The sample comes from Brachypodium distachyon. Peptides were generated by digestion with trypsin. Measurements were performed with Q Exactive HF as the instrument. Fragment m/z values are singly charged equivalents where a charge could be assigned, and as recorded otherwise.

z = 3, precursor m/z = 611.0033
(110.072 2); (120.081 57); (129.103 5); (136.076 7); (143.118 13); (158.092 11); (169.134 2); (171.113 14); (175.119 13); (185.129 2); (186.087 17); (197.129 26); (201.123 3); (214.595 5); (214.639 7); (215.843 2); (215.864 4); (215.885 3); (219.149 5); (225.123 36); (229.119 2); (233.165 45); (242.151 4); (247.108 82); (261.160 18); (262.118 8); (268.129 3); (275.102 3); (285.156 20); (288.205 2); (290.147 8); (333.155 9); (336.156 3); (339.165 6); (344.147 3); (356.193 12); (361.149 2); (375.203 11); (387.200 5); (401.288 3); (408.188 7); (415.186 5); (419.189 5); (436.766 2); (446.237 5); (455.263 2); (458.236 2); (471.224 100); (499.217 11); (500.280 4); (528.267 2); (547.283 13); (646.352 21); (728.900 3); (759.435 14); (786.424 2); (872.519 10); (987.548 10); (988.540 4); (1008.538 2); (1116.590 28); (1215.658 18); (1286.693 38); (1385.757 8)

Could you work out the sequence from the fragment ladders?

Precursor: m/z 611.0033; charge: 3+; neutral mass: 1829.988 Da.

y ladder from the C-terminus, baseline water + proton = 19.018:
y1 175.119: +156.101 = R
y2 290.147: +115.028 = D
y3 419.189: +129.042 = E
y4 547.283: +128.094 = K
y5 646.352: +99.069 = V
y6 759.435: +113.083 = L/I
y7 872.519: +113.084 = L/I
y8 987.548: +115.029 = D
y9 1116.590: +129.042 = E
y10 1215.658: +99.068 = V
y11 1286.693: +71.035 = A
y12 1385.757: +99.064 = V
Spacing between the final y ion and MH+: 445.24 = residues not identified by this step

The b ladder begins at 1.007 (a proton) and is read from the N-terminus:
b2 261.160: +260.153 = a gap that fits F + L/I (order open)
b3 375.203: +114.043 = N
b4 446.237: +71.034 = A

Together the steps give [gap 260.153]NAVAVEDLLVKEDR, with each open stretch written as its mass. Each L may be isoleucine.

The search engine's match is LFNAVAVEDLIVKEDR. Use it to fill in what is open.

260.153: LF, 260.152 by calculation
The whole peptide comes to 1829.989 Da, against 1829.988 measured.

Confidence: 99%
Marked peaks:
- y1, 175.119
- y2, 290.147
- y3, 419.189
- y4, 547.283
- y5, 646.352
- y6, 759.435
- y7, 872.519
- y7^2+, 436.766
- y8, 987.548
- y9, 1116.590
- y10, 1215.658
- y11, 1286.693
- y12, 1385.757
- y13^2+, 728.900
- b2, 261.160
- b3, 375.203
- b4, 446.237
- y1-NH3, 158.092
- a2, 233.165
- internal-AV-CO, 143.118
- internal-AV, 171.113
- internal-NA, 186.087
- internal-VE-CO, 201.123
- internal-VE, 229.119
- internal-AVA, 242.151
- internal-FN, 262.118
- internal-NAV, 285.156
- internal-FNA, 333.155
- internal-VED, 344.147
- internal-NAVA, 356.193
- F immonium, 120.081